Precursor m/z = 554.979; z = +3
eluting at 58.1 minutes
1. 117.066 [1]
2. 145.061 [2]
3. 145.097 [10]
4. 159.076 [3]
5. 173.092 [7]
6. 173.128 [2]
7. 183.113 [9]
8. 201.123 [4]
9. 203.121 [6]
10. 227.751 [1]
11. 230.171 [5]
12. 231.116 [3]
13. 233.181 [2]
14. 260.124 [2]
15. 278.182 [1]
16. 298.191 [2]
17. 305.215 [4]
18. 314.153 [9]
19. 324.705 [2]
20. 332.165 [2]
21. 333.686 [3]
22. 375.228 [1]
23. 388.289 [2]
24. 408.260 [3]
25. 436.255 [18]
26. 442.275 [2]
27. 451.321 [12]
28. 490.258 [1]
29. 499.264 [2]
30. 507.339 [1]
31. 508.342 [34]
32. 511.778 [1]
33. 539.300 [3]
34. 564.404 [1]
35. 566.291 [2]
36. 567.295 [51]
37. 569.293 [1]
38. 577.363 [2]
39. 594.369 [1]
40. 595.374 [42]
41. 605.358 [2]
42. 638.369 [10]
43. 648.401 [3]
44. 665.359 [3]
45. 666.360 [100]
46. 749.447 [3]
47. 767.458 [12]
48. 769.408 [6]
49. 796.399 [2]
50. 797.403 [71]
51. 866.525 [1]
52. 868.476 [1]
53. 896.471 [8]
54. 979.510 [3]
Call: [+304.2071]-MMVMVTASGK[+304.2071] - firm, 99%
Mods: a TMTpro tag on the N-terminus and a TMTpro tag on K10; Chemical formula: C59[13C]14H129N13[15N]4O19S3; Calculated monoisotopic mass: 1661.9164 Da; Explained intensity: 93%; Bond coverage: 8 of 9; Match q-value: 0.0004; Protein: ER membrane protein complex subunit 1 (EMC1, Q8N766); Protein positions: 535-544; Organism: Homo sapiens; Observed mass: 1661.915 Da
Peak labels: internal SG-CO (117.066); internal SG (145.061); internal TA-CO (145.097); internal AS (159.076); internal TA (173.092); internal VT-CO (173.128); internal VT-H2O (183.113); internal VT (201.123); internal MV-CO (203.121); internal MV (231.116); internal TAS (260.124); y3 2+ (298.191); intact tag (305.215); internal MVT-H2O (314.153); y4-H2O 2+ (324.705); internal MVT (332.165); y5-H2O 2+ (375.228); a1 (408.260); b1 (436.255); y1 (451.321); y2 (508.342); a2 (539.300); b2 (567.295); y3-H2O (577.363); y3 (595.374); a3 (638.369); y4-H2O (648.401); b3 (666.360); y5-H2O (749.447); y5 (767.458); a4 (769.408); b4 (797.403); y6 (866.525); a5 (868.476); b5 (896.471); b6-H2O (979.510)

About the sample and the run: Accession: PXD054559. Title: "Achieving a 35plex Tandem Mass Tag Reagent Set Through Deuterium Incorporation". This sample is of Homo sapiens origin. Sample conditions: material: cells. Protein digestion was performed with trypsin. Tandem mass spectra were obtained by HCD.